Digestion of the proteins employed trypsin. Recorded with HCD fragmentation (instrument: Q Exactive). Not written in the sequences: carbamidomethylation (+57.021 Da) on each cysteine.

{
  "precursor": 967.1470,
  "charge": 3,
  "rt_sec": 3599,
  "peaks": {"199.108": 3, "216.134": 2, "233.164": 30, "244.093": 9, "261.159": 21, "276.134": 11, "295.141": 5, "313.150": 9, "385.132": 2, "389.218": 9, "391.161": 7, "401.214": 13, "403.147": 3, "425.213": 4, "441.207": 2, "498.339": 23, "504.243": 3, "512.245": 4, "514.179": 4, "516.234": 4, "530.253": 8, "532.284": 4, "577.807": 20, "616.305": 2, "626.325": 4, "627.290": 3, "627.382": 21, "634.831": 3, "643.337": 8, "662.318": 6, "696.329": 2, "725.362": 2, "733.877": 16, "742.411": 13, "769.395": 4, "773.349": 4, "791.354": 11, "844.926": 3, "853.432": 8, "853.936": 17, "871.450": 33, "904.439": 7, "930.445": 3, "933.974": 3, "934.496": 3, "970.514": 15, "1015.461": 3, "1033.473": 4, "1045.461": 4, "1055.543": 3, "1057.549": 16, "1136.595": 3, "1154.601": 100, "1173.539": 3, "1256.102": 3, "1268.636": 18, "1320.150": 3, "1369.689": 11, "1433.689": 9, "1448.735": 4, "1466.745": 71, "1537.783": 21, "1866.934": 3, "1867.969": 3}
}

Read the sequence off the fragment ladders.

Neutral precursor mass: 2898.419 Da, from m/z 967.1470 at charge 3+.

y ladder, starting at 19.018 for water plus a proton, read from the C-terminus:
y? 498.339: +479.321 = residues not identified by this step
y? 627.382: +129.043 = E
y? 742.411: +115.029 = D
y? 871.450: +129.039 = E
y? 970.514: +99.064 = V
y? 1057.549: +87.035 = S
y? 1154.601: +97.052 = P
y? 1268.636: +114.035 = N
y? 1369.689: +101.053 = T
y? 1466.745: +97.056 = P
y? 1537.783: +71.038 = A
y? 1866.934: +329.151 = residues not identified by this step
Delta mass, final y ion to intact peptide (MH+): 1032.49 = residues not identified by this step

b-ion series, N-terminus onward, starting at 1.007 (a proton):
b2 261.159: +260.152 = a gap, perhaps F + L/I
b3 389.218: +128.059 = Q
b4 504.243: +115.025 = D
b6 662.318: +158.075 = a gap, perhaps A + S, or G + T
b7 791.354: +129.036 = E
b8 904.439: +113.085 = L/I
b9 1033.473: +129.034 = E
b? 1433.689: +400.216 = residues not identified by this step

Result: [260.152]QD[158.075]ELE[329.151]APTNPSVEDE[479.321], incomplete where a mass is shown. Any L could be I.

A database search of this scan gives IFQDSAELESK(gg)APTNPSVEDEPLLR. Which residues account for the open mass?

IF weighs 260.152, for the gap of 260.152.
SA weighs 158.069, for the gap of 158.075.
SK(gg) weighs 329.170, for the gap of 329.151.
PLLR weighs 479.322, for the gap of 479.321.
Peptide mass: 2898.425 Da (calculated).

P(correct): 99%
Peak identities: 199.108: internal PT; 233.164: a2; 244.093: internal QD; 261.159: b2; 276.134: internal FQ; 295.141: internal PTN-H2O; 313.150: internal PTN; 389.218: b3; 391.161: internal FQD; 401.214: internal SK(gg)A; 403.147: internal DSAE; 498.339: y4; 504.243: b4; 530.253: internal ESK(gg)A; 577.807: y10^2; 627.382: y5; 634.831: y11^2; 662.318: b6; 725.362: y13-NH3^2; 733.877: y13^2; 742.411: y6; 769.395: y14^2; 773.349: b7-H2O; 791.354: b7; 853.432: y7-H2O; 871.450: y7; 904.439: b8; 933.974: y16^2; 970.514: y8; 1015.461: b9-H2O; 1033.473: b9; 1057.549: y9; 1136.595: y10-H2O; 1154.601: y10; 1256.102: y22^2; 1268.636: y11; 1320.150: y23^2; 1369.689: y12; 1433.689: b12; 1448.735: y13-H2O; 1466.745: y13; 1537.783: y14; 1866.934: y16